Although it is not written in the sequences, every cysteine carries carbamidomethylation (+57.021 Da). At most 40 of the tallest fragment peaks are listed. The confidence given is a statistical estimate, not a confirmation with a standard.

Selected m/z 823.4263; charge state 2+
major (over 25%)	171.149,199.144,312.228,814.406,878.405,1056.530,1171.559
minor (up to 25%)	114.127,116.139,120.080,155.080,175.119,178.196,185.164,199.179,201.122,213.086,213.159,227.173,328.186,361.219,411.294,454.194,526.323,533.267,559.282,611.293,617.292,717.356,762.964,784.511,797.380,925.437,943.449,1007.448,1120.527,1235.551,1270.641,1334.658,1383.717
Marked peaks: 175.119 [y1+], 361.219 [y3+], 878.405 [y8+], 1007.448 [y9+], 1120.527 [y10+], 1235.551 [y11+], 199.144 [b2+], 312.228 [b3+], 411.294 [b4+], 526.323 [b5+], 559.282 [y5-CH4SO+], 717.356 [y7-CH4SO+], 814.406 [y8-CH4SO+], 943.449 [y9-CH4SO+], 1056.530 [y10-CH4SO+], 1171.559 [y11-CH4SO+], 1383.717 [y13-CH4SO+], 171.149 [a2+], 155.080 [int(PG)], 185.164 [int(VL-CO)], 213.159 [int(VL)], 328.186 [int(LVD)]
Proposed peptide: [Dimethyl]-AVLVDLEPGTM[Oxidation]DSVR
ID confidence: strong
Modifications: dimethylation on the N-terminus and oxidation on M11
Elemental formula: C70H120N18O25S
Monoisotopic mass: 1644.8393 Da
Backbone bonds with an ion: 8 of 14
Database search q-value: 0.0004

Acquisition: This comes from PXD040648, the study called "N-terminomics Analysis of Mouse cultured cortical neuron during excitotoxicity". The sample derives from Mus musculus. Experimental condition: strain: C57BL/6; material: primary cortical neurons (embryonic, 7 days in vitro); medium: neurobasal medium with B27; extract: N-terminal peptide enrichment (TAILS); fraction: fraction 1. The peptides come from proteins digested with trypsin. Which instrument and fragmentation? LTQ Orbitrap and HCD.